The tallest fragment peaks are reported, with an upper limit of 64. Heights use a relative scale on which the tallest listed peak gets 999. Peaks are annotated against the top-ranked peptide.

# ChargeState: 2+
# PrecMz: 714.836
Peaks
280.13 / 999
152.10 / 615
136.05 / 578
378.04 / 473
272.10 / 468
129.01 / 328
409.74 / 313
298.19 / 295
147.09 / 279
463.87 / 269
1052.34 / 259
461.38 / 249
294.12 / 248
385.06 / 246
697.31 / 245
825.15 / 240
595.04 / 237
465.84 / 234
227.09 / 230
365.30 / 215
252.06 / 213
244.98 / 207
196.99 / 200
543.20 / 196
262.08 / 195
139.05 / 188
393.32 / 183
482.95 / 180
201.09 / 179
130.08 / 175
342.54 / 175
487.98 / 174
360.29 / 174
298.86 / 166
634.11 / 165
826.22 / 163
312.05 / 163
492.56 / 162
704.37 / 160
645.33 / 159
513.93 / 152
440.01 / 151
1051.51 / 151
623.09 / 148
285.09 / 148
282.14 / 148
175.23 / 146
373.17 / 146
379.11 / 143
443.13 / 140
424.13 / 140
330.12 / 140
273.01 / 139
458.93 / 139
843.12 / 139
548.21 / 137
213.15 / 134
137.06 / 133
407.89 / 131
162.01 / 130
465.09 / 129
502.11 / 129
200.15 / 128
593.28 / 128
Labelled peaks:
280.13,b(3)-H3PO4
378.04,b(3)
129.01,y(1)-H2O
147.09,y(1)
294.12,y(2)
825.15,y(7)
595.04,y(5)
365.30,y(3)
393.32,b(4)-H3PO4
826.22,y(7) isotope
1051.51,y(9)
379.11,b(3) isotope
ID: S(+79.97)PLLITEDDAFK, 0.99
Matched intensity: 26%
Bond coverage: 6 of 11
Protein's organism: Mus musculus
Order taken from the database: S1-L3, T6-E7

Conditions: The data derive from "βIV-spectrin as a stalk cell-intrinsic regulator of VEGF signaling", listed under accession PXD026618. Material from Mus musculus was analysed. Conditions of this sample: material: endothelial cells; extract: phosphopeptide enrichment, TiO2. Measured on Orbitrap Fusion Lumos. Fragment masses are of low resolution, good to about 0.5 m/z.